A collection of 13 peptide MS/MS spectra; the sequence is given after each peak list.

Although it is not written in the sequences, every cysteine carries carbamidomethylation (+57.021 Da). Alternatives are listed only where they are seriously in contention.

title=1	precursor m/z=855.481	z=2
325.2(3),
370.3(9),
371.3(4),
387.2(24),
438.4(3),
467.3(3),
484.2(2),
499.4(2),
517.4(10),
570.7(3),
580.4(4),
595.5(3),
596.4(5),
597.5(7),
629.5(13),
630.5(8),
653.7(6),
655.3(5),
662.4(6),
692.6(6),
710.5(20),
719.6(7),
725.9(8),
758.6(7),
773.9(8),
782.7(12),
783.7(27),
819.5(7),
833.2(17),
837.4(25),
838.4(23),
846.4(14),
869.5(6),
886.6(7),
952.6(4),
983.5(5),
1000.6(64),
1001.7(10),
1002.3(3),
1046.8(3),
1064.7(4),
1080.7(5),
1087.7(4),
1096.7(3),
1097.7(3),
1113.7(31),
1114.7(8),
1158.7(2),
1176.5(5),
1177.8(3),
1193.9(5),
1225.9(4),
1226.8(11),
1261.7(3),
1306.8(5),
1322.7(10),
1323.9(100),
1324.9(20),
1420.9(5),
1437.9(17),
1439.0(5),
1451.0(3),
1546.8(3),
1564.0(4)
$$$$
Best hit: SGKNPIINQQIEQLK (99%)
Monoisotopic mass: 1708.9472 Da | Species: Staphylococcus aureus | Neutral mass: 1708.947 Da | Order taken from the database: S1-G2
Peak assignments: 370.3 -> b(4)-NH3 or y(3)-H2O | 387.2 -> b(4) | 467.3 -> b(5)-NH3 | 484.2 -> b(5) | 499.4 -> y(4)-H2O | 517.4 -> y(4) | 580.4 -> b(6)-NH3 | 597.5 -> b(6) | 692.6 -> b(7)-H2O | 710.5 -> b(7) | 719.6 -> y(12)++ | 725.9 -> b(13)++ | 758.6 -> y(6) | 782.7 -> b(14)++ | 783.7 -> y(13)++ | 846.4 -> precursor-H2O++ | 869.5 -> y(7)-NH3 | 886.6 -> y(7) | 952.6 -> b(9) | 983.5 -> y(8)-NH3 | 1000.6 -> y(8) | 1001.7 -> y(8) isotope | 1080.7 -> b(10) | 1096.7 -> y(9)-NH3 | 1113.7 -> y(9) | 1114.7 -> y(9) isotope | 1193.9 -> b(11) | 1226.8 -> y(10) | 1306.8 -> y(11)-NH3 | 1322.7 -> b(12) | 1323.9 -> y(11) | 1324.9 -> y(11) isotope | 1420.9 -> y(12)-NH3 | 1437.9 -> y(12) | 1439.0 -> y(12) isotope | 1451.0 -> b(13) | 1546.8 -> b(14)-NH3 | 1564.0 -> b(14)

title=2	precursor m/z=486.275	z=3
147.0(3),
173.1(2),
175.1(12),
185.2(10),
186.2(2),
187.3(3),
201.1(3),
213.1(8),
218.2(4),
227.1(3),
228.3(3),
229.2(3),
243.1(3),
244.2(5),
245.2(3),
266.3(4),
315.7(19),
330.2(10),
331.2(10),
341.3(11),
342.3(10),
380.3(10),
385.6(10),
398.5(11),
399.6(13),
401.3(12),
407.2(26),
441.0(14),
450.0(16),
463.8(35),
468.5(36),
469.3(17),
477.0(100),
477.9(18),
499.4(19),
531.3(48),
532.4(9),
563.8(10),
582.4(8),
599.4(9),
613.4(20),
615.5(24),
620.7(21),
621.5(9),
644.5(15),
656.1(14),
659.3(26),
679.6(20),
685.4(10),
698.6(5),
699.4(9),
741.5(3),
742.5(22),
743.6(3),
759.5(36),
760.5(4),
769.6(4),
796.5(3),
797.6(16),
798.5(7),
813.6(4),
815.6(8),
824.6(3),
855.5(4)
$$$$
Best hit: VKRDAQDIAELAK (99%)
Monoisotopic mass: 1455.8045 Da | Species: Staphylococcus aureus | Neutral mass: 1455.803 Da | Order taken from the database: R3-Q6, A9-E10
Peak assignments: 147.0 -> y(1) | 201.1 -> y(2)-NH3 | 218.2 -> y(2) | 228.3 -> b(2) | 380.3 -> y(7)++ | 407.2 -> b(7)++ | 463.8 -> b(8)++ | 499.4 -> b(4) or b(9)++ | 531.3 -> y(5) | 532.4 -> y(5) isotope | 563.8 -> b(10)++ | 615.5 -> y(11)++ | 620.7 -> b(11)++ | 644.5 -> y(6) | 656.1 -> b(12)++ | 679.6 -> y(12)++ | 698.6 -> b(6) | 741.5 -> y(7)-H2O | 759.5 -> y(7) | 760.5 -> y(7) isotope | 813.6 -> b(7)

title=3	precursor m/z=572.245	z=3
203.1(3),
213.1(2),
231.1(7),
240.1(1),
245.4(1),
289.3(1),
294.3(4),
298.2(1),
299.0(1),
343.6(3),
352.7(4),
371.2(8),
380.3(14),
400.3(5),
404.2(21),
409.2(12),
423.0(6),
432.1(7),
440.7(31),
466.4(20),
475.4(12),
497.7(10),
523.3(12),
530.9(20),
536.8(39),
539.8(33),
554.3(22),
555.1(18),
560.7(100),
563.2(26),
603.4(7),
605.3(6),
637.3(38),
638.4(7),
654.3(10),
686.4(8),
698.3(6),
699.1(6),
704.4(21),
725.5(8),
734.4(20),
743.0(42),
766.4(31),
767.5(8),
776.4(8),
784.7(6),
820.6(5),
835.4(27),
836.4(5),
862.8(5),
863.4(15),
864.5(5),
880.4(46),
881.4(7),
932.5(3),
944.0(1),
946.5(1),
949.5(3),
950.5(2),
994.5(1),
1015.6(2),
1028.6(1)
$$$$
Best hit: TEKEDTMNENDNFK (99%)
Monoisotopic mass: 1713.7152 Da | Species: Staphylococcus aureus | Neutral mass: 1713.713 Da | Order taken from the database: T1-E2, K3-D5, F13-K14
Peak assignments: 203.1 -> a(2) | 231.1 -> b(2) | 294.3 -> y(2) | 352.7 -> b(6)++ | 409.2 -> b(7)-H2O++ | 440.7 -> y(7)++ | 466.4 -> b(8)-H2O++ | 475.4 -> b(8)++ | 523.3 -> y(4) | 530.9 -> b(9)-H2O++ | 539.8 -> b(9)++ | 603.4 -> b(5) | 605.3 -> y(10)-H2O++ | 637.3 -> y(5) | 638.4 -> y(5) isotope | 654.3 -> b(11)++ | 686.4 -> b(6)-H2O | 704.4 -> b(6) | 743.0 -> y(12)++ | 766.4 -> y(6) | 767.5 -> y(6) isotope | 835.4 -> b(7) | 836.4 -> b(7) isotope | 863.4 -> y(7)-NH3 | 864.5 -> y(7)-NH3 isotope | 880.4 -> y(7) | 881.4 -> y(7) isotope | 932.5 -> b(8)-NH3 | 949.5 -> b(8) | 950.5 -> b(8) isotope

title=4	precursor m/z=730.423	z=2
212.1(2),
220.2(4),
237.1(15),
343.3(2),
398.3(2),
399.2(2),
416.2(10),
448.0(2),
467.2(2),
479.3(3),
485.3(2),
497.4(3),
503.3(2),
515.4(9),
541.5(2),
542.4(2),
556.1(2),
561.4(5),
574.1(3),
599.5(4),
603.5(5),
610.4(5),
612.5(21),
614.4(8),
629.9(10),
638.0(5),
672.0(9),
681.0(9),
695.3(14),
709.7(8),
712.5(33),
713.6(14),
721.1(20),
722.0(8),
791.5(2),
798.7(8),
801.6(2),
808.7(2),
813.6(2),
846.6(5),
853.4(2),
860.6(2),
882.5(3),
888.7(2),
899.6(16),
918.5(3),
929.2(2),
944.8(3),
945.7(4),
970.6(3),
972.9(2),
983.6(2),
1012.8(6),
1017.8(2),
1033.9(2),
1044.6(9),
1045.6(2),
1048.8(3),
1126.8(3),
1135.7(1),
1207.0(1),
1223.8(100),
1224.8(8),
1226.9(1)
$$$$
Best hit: VHPNITAIVVPGSR (99%)
Monoisotopic mass: 1458.8307 Da | Species: Staphylococcus aureus | Neutral mass: 1458.831 Da | Order taken from the database: A7-I8, P11-R14
Peak assignments: 220.2 -> b(2)-NH3 | 237.1 -> b(2) | 416.2 -> y(4) | 497.4 -> y(5)-H2O | 515.4 -> y(5) | 561.4 -> b(5) | 612.5 -> y(12)++ | 614.4 -> y(6) | 672.0 -> y(13)-H2O++ | 681.0 -> y(13)++ | 798.7 -> y(8) | 846.6 -> b(8) | 882.5 -> y(9)-NH3 | 899.6 -> y(9) | 945.7 -> b(9) | 1012.8 -> y(10) | 1044.6 -> b(10) | 1045.6 -> b(10) isotope | 1126.8 -> y(11) | 1223.8 -> y(12) | 1224.8 -> y(12) isotope

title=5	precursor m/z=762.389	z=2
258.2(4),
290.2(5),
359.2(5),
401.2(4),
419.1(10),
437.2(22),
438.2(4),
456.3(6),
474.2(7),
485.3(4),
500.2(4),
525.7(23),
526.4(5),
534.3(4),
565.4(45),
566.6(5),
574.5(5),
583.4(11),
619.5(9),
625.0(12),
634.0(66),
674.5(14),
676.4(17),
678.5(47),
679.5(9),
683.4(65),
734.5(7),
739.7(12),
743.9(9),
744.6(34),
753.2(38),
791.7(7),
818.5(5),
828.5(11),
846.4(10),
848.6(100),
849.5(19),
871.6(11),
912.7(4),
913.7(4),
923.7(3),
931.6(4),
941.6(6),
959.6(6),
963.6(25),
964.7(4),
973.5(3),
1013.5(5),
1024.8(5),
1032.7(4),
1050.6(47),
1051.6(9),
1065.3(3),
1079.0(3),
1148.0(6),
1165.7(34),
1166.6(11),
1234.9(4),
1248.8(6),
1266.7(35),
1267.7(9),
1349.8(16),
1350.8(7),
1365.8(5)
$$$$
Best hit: SAVTDSDGIIKFDR (99%)
Monoisotopic mass: 1522.7627 Da | Species: Staphylococcus aureus | Neutral mass: 1522.763 Da | Order taken from the database: S1-A2
Peak assignments: 258.2 -> b(3) | 290.2 -> y(2) | 359.2 -> b(4) | 437.2 -> y(3) | 438.2 -> y(3) isotope | 456.3 -> b(5)-H2O | 474.2 -> b(5) | 525.7 -> y(9)++ | 565.4 -> y(4) | 566.6 -> y(4) isotope | 583.4 -> y(10)++ | 625.0 -> y(11)-H2O++ | 634.0 -> y(11)++ | 674.5 -> y(12)-H2O++ | 676.4 -> b(7) | 678.5 -> y(5) | 679.5 -> y(5) isotope | 683.4 -> y(12)++ | 753.2 -> precursor-H2O++ | 791.7 -> y(6) | 818.5 -> a(9) | 828.5 -> b(9)-H2O | 846.4 -> b(9) | 848.6 -> y(7) | 849.5 -> y(7) isotope | 931.6 -> a(10) | 941.6 -> b(10)-H2O | 959.6 -> b(10) | 963.6 -> y(8) | 964.7 -> y(8) isotope | 1032.7 -> y(9)-H2O | 1050.6 -> y(9) | 1051.6 -> y(9) isotope | 1165.7 -> y(10) | 1166.6 -> y(10) isotope | 1248.8 -> y(11)-H2O | 1266.7 -> y(11) | 1267.7 -> y(11) isotope | 1349.8 -> b(13) | 1350.8 -> b(13) isotope | 1365.8 -> y(12)

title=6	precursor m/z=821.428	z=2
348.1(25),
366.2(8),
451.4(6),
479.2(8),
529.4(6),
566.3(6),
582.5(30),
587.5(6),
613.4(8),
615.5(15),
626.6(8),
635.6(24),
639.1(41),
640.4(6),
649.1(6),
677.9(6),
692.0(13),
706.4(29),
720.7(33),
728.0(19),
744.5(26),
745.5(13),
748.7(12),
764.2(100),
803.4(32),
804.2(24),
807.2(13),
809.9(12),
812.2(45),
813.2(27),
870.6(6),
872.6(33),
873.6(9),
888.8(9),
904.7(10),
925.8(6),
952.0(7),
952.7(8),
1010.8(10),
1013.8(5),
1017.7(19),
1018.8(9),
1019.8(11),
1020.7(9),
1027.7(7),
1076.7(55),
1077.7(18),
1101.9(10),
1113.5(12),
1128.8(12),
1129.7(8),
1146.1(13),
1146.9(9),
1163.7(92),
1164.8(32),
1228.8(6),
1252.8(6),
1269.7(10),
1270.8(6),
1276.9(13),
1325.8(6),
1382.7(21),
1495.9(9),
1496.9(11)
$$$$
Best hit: DSYISGFKENQLIK (99%)
Monoisotopic mass: 1640.8410 Da | Species: Staphylococcus aureus | Neutral mass: 1640.841 Da | Order taken from the database: N10-Q11
Peak assignments: 348.1 -> b(3)-H2O | 366.2 -> b(3) | 451.4 -> a(4) | 479.2 -> b(4) | 566.3 -> b(5) | 582.5 -> y(10)++ | 615.5 -> y(5) | 635.6 -> b(11)++ | 639.1 -> y(11)++ | 692.0 -> b(12)++ | 720.7 -> y(12)++ | 744.5 -> y(6) | 745.5 -> y(6) isotope | 748.7 -> b(13)++ | 764.2 -> y(13)++ | 812.2 -> precursor-H2O++ | 870.6 -> a(8) | 872.6 -> y(7) | 873.6 -> y(7) isotope | 1019.8 -> y(8) | 1027.7 -> b(9) | 1076.7 -> y(9) | 1077.7 -> y(9) isotope | 1163.7 -> y(10) | 1164.8 -> y(10) isotope | 1269.7 -> b(11) | 1270.8 -> b(11) isotope | 1276.9 -> y(11) | 1382.7 -> b(12) | 1495.9 -> b(13) | 1496.9 -> b(13) isotope

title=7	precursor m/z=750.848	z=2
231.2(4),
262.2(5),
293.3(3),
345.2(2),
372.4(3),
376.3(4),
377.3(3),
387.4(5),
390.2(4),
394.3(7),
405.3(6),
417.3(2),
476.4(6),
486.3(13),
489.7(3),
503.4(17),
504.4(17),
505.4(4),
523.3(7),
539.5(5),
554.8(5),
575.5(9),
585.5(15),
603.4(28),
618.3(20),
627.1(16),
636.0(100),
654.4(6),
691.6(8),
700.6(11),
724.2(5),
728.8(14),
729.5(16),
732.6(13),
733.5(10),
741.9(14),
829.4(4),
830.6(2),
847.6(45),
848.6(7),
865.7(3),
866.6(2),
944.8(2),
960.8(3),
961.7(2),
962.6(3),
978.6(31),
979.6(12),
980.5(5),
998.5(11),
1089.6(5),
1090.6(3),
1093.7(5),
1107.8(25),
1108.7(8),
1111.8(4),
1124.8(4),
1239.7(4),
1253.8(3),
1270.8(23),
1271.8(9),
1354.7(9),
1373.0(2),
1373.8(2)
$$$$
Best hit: TEYEMTQDLKDK (99%)
Monoisotopic mass: 1499.6814 Da | Species: Staphylococcus aureus | Neutral mass: 1499.681 Da | Order taken from the database: T6-Q7, L9-K10
Peak assignments: 231.2 -> b(2) | 262.2 -> y(2) | 372.4 -> y(3)-H2O | 376.3 -> b(3)-H2O | 394.3 -> b(3) | 486.3 -> y(4)-NH3 | 503.4 -> y(4) | 523.3 -> b(4) | 618.3 -> y(5) | 627.1 -> y(10)-H2O++ | 636.0 -> y(10)++ | 654.4 -> b(5) | 691.6 -> y(11)-H2O++ | 700.6 -> y(11)++ | 729.5 -> y(6)-NH3 | 741.9 -> precursor-H2O++ | 847.6 -> y(7) | 848.6 -> y(7) isotope | 978.6 -> y(8) | 979.6 -> y(8) isotope | 998.5 -> b(8) | 1089.6 -> y(9)-H2O | 1093.7 -> b(9)-H2O | 1107.8 -> y(9) | 1108.7 -> y(9) isotope | 1239.7 -> b(10) | 1270.8 -> y(10) | 1271.8 -> y(10) isotope | 1354.7 -> b(11)

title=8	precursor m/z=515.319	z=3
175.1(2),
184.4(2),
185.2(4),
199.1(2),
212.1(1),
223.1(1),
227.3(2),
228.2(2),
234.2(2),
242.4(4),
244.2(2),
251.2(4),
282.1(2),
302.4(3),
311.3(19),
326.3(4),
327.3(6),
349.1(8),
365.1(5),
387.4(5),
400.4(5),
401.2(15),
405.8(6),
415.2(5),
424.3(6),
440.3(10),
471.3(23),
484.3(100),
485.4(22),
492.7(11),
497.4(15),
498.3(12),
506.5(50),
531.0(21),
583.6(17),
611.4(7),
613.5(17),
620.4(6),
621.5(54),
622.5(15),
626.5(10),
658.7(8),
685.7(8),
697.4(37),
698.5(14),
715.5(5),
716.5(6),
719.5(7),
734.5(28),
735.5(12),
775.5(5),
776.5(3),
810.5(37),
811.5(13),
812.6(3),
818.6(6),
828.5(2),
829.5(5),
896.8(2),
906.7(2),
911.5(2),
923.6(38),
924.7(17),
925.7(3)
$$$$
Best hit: RLELNAIIHPIVR (99%)
Monoisotopic mass: 1542.9358 Da | Species: Staphylococcus aureus | Neutral mass: 1542.935 Da | Order taken from the database: R1-N5, I11-R13
Peak assignments: 311.3 -> y(5)++ | 387.4 -> y(3) | 405.8 -> b(7)++ | 484.3 -> y(4) | 485.4 -> y(4) isotope | 531.0 -> b(9)++ | 621.5 -> y(5) | 622.5 -> y(5) isotope | 626.5 -> b(5) | 697.4 -> b(6) | 698.5 -> b(6) isotope | 734.5 -> y(6) | 735.5 -> y(6) isotope | 810.5 -> b(7) | 811.5 -> b(7) isotope | 923.6 -> b(8) | 924.7 -> b(8) isotope

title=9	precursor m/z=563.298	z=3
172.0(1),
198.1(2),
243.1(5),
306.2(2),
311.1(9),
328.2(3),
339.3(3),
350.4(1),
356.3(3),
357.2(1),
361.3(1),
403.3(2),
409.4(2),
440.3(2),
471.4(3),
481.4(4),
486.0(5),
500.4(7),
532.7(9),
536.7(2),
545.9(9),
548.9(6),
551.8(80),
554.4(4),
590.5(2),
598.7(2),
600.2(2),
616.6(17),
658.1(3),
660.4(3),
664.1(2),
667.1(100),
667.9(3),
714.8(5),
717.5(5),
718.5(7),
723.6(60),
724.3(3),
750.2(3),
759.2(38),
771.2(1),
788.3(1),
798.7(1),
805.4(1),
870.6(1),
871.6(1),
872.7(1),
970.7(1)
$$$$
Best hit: GNALTNGVGVLKEEMR (90%)
Monoisotopic mass: 1686.8723 Da | Species: Staphylococcus aureus | Neutral mass: 1686.872 Da | Order taken from the database: G1-N2, N6-V8, G9-R16
Peak assignments: 243.1 -> b(3) | 328.2 -> a(4) | 339.3 -> b(4)-NH3 | 356.3 -> b(4) | 357.2 -> b(4) isotope | 481.4 -> y(8)++ | 616.6 -> y(11)++ | 667.1 -> y(12)++ | 723.6 -> y(13)++ | 759.2 -> y(14)++

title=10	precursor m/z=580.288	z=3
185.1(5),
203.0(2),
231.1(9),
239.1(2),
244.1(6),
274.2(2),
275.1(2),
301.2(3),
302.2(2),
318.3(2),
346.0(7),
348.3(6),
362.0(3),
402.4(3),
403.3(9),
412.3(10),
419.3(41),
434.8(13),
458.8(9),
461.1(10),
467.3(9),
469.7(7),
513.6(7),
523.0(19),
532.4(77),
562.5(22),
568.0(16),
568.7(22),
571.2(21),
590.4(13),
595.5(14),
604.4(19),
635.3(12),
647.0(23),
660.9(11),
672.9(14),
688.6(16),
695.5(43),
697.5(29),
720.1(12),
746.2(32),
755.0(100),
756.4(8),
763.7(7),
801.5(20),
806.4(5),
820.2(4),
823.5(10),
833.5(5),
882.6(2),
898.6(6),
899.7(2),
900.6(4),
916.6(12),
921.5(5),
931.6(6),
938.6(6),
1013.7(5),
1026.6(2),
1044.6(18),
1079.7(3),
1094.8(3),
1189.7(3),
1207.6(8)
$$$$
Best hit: DDDTKLIDQYLTNGK (99%)
Monoisotopic mass: 1737.8421 Da | Neutral mass: 1737.842 Da | Order taken from the database: K5-I7, T12-K15
Peak assignments: 231.1 -> b(2) | 301.2 -> y(3)-NH3 | 346.0 -> b(3) | 348.3 -> y(6)++ | 403.3 -> y(7)-H2O++ | 412.3 -> y(7)++ | 419.3 -> y(4) | 458.8 -> b(8)++ | 469.7 -> y(8)++ | 523.0 -> b(9)++ | 532.4 -> y(5) | 595.5 -> b(10)-H2O++ | 604.4 -> b(10)++ | 647.0 -> y(11)++ | 660.9 -> b(11)++ | 688.6 -> y(12)-H2O++ | 695.5 -> y(6) | 697.5 -> y(12)++ | 746.2 -> y(13)-H2O++ | 755.0 -> y(13)++ | 801.5 -> b(7) | 823.5 -> y(7) | 916.6 -> b(8) | 921.5 -> y(8)-NH3 | 938.6 -> y(8) | 1026.6 -> b(9)-H2O | 1044.6 -> b(9) | 1207.6 -> b(10)

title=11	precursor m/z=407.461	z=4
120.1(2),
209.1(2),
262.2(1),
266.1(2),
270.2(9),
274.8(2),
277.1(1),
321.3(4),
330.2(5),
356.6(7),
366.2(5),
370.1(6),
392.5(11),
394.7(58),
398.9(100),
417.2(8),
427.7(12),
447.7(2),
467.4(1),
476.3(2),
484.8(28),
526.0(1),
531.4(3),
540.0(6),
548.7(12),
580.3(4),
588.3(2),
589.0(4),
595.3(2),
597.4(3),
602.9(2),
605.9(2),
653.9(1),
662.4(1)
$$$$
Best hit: RLFNQNDSVKYDK (99%)
Monoisotopic mass: 1625.8162 Da | Species: Staphylococcus aureus | Neutral mass: 1625.815 Da | Order taken from the database: R1-L2, S8-K13
Peak assignments: 209.1 -> b(3)++ | 266.1 -> b(4)++ | 270.2 -> b(2) | 330.2 -> b(5)++ | 370.1 -> y(6)++ | 417.2 -> b(3) | 427.7 -> y(7)++ | 484.8 -> y(8)++ | 531.4 -> b(4) | 548.7 -> y(9)++ | 605.9 -> y(10)++

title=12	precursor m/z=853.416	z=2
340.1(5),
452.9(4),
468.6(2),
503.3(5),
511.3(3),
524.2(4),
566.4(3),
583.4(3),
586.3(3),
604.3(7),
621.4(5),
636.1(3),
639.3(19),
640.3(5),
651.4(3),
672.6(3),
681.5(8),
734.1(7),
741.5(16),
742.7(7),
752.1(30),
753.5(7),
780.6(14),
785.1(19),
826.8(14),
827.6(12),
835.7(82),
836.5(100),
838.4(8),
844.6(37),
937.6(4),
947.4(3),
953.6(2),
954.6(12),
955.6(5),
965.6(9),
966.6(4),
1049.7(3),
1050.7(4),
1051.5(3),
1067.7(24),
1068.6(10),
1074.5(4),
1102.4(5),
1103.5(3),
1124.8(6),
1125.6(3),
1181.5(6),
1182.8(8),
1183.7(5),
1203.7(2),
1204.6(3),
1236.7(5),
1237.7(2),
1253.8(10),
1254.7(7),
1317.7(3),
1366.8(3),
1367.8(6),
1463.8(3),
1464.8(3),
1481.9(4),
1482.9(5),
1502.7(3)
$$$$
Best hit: HSDIADLVNHTNGQGK (99%)
Monoisotopic mass: 1704.8180 Da | Species: Staphylococcus aureus | Neutral mass: 1704.817 Da | Order taken from the database: V8-N9, G13-Q14
Peak assignments: 340.1 -> b(3) | 503.3 -> y(5) | 524.2 -> b(5) | 586.3 -> y(6)-H2O | 604.3 -> y(6) | 621.4 -> b(6)-H2O | 639.3 -> b(6) | 640.3 -> b(6) isotope | 741.5 -> y(7) | 742.7 -> y(7) isotope | 752.1 -> b(14)++ | 780.6 -> b(15)++ | 785.1 -> y(15)++ | 838.4 -> y(8)-NH3 | 844.6 -> precursor-H2O++ | 954.6 -> y(9) | 955.6 -> y(9) isotope | 965.6 -> b(9) | 966.6 -> b(9) isotope | 1049.7 -> y(10)-H2O | 1050.7 -> y(10)-NH3 | 1051.5 -> y(10)-NH3 isotope | 1067.7 -> y(10) | 1068.6 -> y(10) isotope | 1182.8 -> y(11) | 1183.7 -> y(11) isotope | 1203.7 -> b(11) | 1236.7 -> y(12)-NH3 | 1237.7 -> y(12)-NH3 isotope | 1253.8 -> y(12) | 1254.7 -> y(12) isotope | 1317.7 -> b(12) | 1366.8 -> y(13) | 1463.8 -> y(14)-H2O | 1481.9 -> y(14) | 1502.7 -> b(14)

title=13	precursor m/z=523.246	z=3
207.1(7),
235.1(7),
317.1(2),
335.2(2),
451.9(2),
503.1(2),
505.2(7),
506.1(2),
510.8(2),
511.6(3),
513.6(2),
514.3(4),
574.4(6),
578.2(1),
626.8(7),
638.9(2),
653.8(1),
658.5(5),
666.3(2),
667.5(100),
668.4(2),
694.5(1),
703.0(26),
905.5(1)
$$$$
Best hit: YAGENKSDEANIEK (90%)
Monoisotopic mass: 1566.7162 Da | Species: Staphylococcus aureus | Neutral mass: 1566.716 Da | Order taken from the database: G3-A10, N11-K14
Peak assignments: 207.1 -> a(2) | 235.1 -> b(2) | 503.1 -> y(4) | 667.5 -> y(12)++ | 703.0 -> y(13)++

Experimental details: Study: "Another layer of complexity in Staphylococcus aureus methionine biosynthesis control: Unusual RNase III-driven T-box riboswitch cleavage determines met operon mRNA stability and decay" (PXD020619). Derived from Staphylococcus aureus subsp. aureus str. Newman. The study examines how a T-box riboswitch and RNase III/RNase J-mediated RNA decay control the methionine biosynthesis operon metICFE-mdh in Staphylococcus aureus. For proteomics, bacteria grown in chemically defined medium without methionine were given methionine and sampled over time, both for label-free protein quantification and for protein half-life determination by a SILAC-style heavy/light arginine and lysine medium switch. The protein sample was treated with trypsin for digestion. MS2 resolution: low (0.5 m/z tolerance).